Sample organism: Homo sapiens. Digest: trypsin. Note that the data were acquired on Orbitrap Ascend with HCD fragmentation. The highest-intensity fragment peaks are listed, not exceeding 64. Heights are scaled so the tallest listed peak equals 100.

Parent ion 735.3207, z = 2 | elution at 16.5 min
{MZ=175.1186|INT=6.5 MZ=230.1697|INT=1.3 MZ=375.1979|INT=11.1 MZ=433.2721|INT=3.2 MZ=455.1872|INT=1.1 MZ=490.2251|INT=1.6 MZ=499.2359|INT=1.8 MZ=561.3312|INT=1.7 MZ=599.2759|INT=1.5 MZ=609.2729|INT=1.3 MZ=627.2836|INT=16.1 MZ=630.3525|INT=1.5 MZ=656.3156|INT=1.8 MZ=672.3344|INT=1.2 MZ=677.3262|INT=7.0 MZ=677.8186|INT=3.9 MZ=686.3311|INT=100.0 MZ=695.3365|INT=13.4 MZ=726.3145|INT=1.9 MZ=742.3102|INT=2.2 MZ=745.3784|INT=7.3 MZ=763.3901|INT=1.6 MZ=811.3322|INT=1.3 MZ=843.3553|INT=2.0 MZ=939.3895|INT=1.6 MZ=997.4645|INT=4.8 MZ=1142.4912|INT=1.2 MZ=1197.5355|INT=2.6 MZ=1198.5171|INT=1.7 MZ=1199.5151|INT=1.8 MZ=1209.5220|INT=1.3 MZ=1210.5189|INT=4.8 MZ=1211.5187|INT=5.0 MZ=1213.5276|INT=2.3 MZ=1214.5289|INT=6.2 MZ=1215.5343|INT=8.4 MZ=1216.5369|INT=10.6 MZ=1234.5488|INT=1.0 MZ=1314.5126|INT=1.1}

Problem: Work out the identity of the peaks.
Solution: y1 (175.1186), y3 (375.1979), y4 (490.2251), y5 (627.2836), y6 (742.3102), b1 (433.2721), b2 (561.3312), b4 (843.3553), y5-H2O (609.2729), y7-H3PO4 (811.3322), y8-H3PO4 (939.3895), b3-H3PO4 (630.3525), b4-H3PO4 (745.3784), b6-H3PO4 (997.4645), b6-H3PO4^2+ (499.2359), b8-H3PO4 (1197.5355), b8-H3PO4^2+ (599.2759), prec-H3PO4^2+ (686.3311), prec-H2O^2+ (726.3145)

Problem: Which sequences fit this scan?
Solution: (+304.21)-QQS(+79.97)DHDAER
Confidence: 99%
Lower-ranked matches: none close

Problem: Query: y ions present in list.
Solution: y1, y3, y4, y5 and y6.